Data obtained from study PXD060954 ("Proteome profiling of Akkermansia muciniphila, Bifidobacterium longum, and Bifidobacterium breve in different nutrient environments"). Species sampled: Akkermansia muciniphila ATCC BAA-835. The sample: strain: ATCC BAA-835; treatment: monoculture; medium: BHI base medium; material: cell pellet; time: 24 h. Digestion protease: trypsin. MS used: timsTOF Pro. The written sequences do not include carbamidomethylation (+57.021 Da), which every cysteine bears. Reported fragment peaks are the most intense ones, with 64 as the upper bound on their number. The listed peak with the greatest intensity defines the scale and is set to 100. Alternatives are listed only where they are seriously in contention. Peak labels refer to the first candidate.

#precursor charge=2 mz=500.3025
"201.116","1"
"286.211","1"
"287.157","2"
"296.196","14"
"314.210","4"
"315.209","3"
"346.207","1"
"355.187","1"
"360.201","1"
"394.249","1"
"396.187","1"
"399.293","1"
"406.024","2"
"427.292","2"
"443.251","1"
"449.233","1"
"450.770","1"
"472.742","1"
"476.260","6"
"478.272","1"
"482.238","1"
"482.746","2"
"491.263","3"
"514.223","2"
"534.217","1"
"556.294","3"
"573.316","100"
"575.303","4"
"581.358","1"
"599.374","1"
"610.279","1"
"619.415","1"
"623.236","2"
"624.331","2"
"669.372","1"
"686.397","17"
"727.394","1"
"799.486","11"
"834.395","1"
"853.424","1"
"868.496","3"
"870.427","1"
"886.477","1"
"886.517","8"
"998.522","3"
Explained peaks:
476.26,y4
573.32,y5 +P
287.16,y5 2+
686.40,y6 +L
799.49,y7 +L
886.52,y8 +S
314.21,b3 +LSL
427.29,b4 +L
581.36,b6 +PG
556.29,y5-NH3
669.37,y6-NH3
868.50,y8-H2O
296.20,b3-H2O
286.21,a3
399.29,a4
ID: LSLLPGIMR (confidence 99%)
Mods: none | Formula: C45H82N12O11S | Theoretical neutral mass: 998.5947 Da | Mass error: -4.2 ppm | Intensity explained: 79% | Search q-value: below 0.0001 | Protein match: Xylose isomerase domain protein TIM barrel (Amuc_0254, B2UME8) | Protein positions: 39-47 | Organism: Akkermansia muciniphila | Neutral mass: 998.590 Da